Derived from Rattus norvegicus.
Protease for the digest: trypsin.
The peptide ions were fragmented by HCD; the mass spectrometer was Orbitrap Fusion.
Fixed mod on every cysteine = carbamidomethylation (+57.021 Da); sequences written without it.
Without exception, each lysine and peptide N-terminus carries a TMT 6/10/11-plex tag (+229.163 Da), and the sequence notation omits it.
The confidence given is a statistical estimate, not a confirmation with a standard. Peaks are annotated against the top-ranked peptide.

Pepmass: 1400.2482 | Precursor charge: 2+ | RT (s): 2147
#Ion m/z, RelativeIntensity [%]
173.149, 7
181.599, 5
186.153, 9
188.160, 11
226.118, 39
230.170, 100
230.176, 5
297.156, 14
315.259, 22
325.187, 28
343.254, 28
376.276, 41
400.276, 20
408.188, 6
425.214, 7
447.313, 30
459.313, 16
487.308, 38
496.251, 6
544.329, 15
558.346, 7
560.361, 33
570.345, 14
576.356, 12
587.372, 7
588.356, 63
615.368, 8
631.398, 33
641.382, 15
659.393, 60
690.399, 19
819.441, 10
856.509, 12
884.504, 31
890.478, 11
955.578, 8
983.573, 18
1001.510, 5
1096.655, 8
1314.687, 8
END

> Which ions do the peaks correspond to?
{"376.28": "y1", "447.31": "y2", "576.36": "y3", "690.40": "y4", "819.44": "y5", "890.48": "y6", "1314.69": "y10", "343.25": "b1", "400.28": "b2", "487.31": "b3", "588.36": "b4", "659.39": "b5", "884.50": "b7", "983.57": "b8", "1096.66": "b9", "558.35": "y3-H2O", "1001.51": "y7-NH3", "570.35": "b4-H2O", "641.38": "b5-H2O", "315.26": "a1", "459.31": "a3", "560.36": "a4", "631.40": "a5", "856.51": "a7", "955.58": "a8", "226.12": "int PQ", "297.16": "int APQ", "325.19": "int PQV", "425.21": "int PAQQ", "496.25": "int PAQQA", "230.17": "whole tag"}

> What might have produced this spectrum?
- LGSTAPQVLNTSSPAQQAENEAK 0.99

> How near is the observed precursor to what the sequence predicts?
Calc. m/z 1400.2481, error +0.1 ppm.

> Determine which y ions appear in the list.
y1, y2, y3, y4, y5, y6 and y10.

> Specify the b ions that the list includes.
b1, b2, b3, b4, b5, b7, b8 and b9.

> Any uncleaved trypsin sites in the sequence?
No missed sites.